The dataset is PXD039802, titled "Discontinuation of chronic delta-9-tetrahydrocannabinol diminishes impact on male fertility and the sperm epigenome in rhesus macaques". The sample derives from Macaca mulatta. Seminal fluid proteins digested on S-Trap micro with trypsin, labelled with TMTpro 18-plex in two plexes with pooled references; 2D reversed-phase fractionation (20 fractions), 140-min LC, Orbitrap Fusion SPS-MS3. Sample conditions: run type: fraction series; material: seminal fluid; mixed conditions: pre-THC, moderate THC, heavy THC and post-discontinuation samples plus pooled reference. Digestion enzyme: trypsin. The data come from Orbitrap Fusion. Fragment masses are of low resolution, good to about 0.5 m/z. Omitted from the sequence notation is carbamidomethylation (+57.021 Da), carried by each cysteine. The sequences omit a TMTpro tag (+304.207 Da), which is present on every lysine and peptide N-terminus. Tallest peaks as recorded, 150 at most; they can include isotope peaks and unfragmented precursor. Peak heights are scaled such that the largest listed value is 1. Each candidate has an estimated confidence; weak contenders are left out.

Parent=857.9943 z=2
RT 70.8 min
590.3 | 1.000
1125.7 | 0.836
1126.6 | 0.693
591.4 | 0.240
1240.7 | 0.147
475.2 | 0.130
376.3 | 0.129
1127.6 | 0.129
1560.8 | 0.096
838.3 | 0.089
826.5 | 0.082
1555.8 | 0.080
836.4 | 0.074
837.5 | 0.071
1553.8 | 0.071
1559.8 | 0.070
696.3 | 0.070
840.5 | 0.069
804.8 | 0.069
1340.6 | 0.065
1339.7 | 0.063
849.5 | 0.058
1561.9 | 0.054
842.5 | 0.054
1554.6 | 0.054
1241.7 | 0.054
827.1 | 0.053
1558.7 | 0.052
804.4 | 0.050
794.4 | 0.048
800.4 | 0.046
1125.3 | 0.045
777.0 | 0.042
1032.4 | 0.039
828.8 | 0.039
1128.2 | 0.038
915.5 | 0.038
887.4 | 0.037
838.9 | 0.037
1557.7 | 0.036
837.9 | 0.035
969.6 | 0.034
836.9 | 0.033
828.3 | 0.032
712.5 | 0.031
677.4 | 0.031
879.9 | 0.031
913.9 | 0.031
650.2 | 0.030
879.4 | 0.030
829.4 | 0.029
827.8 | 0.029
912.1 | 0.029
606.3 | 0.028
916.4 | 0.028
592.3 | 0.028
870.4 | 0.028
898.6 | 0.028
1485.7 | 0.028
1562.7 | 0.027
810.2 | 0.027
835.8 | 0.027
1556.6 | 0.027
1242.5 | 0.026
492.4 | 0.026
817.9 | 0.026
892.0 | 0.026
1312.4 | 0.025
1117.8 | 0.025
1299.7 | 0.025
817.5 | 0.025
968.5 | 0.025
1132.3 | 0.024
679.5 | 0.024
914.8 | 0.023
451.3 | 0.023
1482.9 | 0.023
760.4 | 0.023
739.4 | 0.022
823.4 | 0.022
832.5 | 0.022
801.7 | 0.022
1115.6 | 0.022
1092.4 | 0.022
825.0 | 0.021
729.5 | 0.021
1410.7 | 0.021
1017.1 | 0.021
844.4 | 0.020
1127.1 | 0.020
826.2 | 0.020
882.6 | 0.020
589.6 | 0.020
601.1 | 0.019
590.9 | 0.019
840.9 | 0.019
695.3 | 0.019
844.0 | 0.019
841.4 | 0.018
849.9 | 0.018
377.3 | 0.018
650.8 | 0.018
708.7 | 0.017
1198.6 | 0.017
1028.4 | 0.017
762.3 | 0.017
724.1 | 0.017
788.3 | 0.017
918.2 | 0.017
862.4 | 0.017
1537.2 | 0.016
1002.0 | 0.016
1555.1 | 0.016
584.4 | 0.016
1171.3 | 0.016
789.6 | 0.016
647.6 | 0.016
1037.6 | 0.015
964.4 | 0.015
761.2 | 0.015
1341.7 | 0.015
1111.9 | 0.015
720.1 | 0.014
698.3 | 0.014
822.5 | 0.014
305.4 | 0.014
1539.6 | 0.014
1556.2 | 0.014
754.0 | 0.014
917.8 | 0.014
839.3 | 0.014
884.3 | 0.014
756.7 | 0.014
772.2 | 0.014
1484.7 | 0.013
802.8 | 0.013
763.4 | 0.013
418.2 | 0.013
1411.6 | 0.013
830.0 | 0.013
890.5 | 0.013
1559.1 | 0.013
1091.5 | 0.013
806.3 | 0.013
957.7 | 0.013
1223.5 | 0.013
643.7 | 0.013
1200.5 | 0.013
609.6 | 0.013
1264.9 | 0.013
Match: AVDPISVQQGALGR
Match confidence: confident
Theoretical neutral mass: 1713.9698 Da
Matched intensity: 45%
Bond coverage: 7 of 13
Measured neutral mass: 1713.974 Da
Residues the ladder does not order: P4-I5, Q8-G10, A11-R14
Peaks accounted for:
729.5  y(7)
915.5  y(9)
1125.7  y(11)
1240.7  y(12)
1339.7  y(13)
376.3  b(1)
475.2  b(2)
590.3  b(3)
800.4  b(5)
887.4  b(6)
1299.7  b(10)
968.5  b(7)-H2O
377.3  b(1) 13C
916.4  y(9) 13C
1126.6  y(11) 13C
1241.7  y(12) 13C
1340.6  y(13) 13C